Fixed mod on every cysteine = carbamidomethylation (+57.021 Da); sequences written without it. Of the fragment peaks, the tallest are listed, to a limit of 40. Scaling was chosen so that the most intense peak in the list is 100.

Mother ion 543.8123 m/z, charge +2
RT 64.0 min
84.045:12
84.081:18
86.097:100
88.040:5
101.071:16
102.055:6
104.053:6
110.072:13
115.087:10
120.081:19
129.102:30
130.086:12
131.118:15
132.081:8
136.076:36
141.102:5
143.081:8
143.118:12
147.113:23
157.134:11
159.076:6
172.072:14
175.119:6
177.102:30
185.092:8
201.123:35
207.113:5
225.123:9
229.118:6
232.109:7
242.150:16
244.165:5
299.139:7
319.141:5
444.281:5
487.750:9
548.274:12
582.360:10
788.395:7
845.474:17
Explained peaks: 147.113 [y1], 845.474 [y8], 242.150 [b2], 129.102 [y1-H2O], 130.086 [y1-NH3], 225.123 [b2-NH3], 84.045 [immonium Q-NH3], 84.081 [immonium K-NH3], 86.097 [immonium L/I], 88.040 [immonium D], 101.071 [immonium Q]
First choice: LQTGLDVNVK - 60%
Measured neutral mass: 1085.610 Da

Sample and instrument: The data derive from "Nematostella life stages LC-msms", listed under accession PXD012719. Sample origin: Nematostella vectensis. The enzyme used for digestion was trypsin. The spectra come from Q Exactive, and fragmentation was by HCD.